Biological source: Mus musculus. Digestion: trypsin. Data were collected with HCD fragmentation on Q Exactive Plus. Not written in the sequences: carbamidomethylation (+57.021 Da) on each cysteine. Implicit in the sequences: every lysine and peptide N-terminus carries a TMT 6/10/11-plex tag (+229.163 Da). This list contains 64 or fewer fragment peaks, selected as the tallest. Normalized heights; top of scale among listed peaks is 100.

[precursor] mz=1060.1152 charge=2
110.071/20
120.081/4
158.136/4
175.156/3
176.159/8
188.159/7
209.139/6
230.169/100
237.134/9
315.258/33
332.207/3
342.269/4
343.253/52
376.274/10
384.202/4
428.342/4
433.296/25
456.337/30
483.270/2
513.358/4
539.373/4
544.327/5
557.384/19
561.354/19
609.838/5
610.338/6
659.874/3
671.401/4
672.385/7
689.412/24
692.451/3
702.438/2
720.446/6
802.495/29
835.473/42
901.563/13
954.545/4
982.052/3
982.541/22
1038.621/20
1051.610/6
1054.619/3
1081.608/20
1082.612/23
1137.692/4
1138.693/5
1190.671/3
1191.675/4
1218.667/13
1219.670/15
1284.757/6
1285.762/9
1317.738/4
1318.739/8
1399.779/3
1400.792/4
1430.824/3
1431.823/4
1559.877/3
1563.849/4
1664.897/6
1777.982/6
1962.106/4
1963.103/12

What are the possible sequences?
  ILTYDFVHVIQQGK - firm

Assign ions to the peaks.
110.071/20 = immonium H
120.081/4 = immonium F
158.136/4 = unassigned
175.156/3 = unassigned
176.159/8 = unassigned
188.159/7 = unassigned
209.139/6 = int. VH-CO
230.169/100 = cleaved tag
237.134/9 = int. VH
315.258/33 = a1
332.207/3 = unassigned
342.269/4 = unassigned
343.253/52 = b1
376.274/10 = y1
384.202/4 = int. FVH
428.342/4 = a2
433.296/25 = y2
456.337/30 = b2
483.270/2 = int. FVHV
513.358/4 = unassigned
539.373/4 = b3-H2O
544.327/5 = y3-NH3
557.384/19 = b3
561.354/19 = y3
609.838/5 = b8 2+
610.338/6 = b8 2+ iso1
659.874/3 = unassigned
671.401/4 = y4-H2O
672.385/7 = y4-NH3
689.412/24 = y4
692.451/3 = a4
702.438/2 = b4-H2O
720.446/6 = b4
802.495/29 = y5
835.473/42 = b5
901.563/13 = y6
954.545/4 = a6
982.052/3 = unassigned
982.541/22 = b6
1038.621/20 = y7
1051.610/6 = precursor-NH3 2+
1054.619/3 = unassigned
1081.608/20 = b7
1082.612/23 = b7 iso1
1137.692/4 = y8
1138.693/5 = y8 iso1
1190.671/3 = a8
1191.675/4 = a8 iso1
1218.667/13 = b8
1219.670/15 = b8 iso1
1284.757/6 = y9
1285.762/9 = y9 iso1
1317.738/4 = b9
1318.739/8 = unassigned
1399.779/3 = y10
1400.792/4 = y10 iso1
1430.824/3 = b10
1431.823/4 = b10 iso1
1559.877/3 = unassigned
1563.849/4 = unassigned
1664.897/6 = unassigned
1777.982/6 = unassigned
1962.106/4 = unassigned
1963.103/12 = unassigned